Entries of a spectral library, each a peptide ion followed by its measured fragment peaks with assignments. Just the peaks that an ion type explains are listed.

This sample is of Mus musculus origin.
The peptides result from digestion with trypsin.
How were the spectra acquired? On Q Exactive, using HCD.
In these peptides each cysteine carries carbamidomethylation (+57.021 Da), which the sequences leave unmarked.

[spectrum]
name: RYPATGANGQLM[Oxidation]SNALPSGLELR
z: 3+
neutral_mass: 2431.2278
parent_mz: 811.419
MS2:
	{136.0753, 3} immonium Y
	{175.1188, 6} y1
	{288.2022, 6} y2
	{320.1713, 7} b2
	{386.2213, 13} y7++
	{444.7183, 3} b9++
	{488.2630, 6} b4
	{565.2947, 11} b11++
	{587.3495, 6} y5
	{589.3097, 4} b5
	{638.8097, 5} b12++
	{646.3369, 3} b6
	{673.8123, 3} b13-NH3++
	{674.3777, 6} y6
	{717.3693, 8} b7
	{753.4279, 5} y7-H2O
	{754.4164, 5} y7-NH3
	{766.3596, 4} b15-NH3++
	{771.4357, 100} y7
	{774.8638, 18} b15++
	{831.4095, 8} b8
	{884.5243, 18} y8
	{955.5564, 12} y9
	{1016.4908, 22} b10
	{1069.5984, 6} y10
	{1129.5741, 11} b11
	{1156.6349, 16} y11
	{1239.6663, 5} y12-CH4SO
	{1276.6190, 5} b12
	{1303.6696, 5} y12
Match probability: 0.99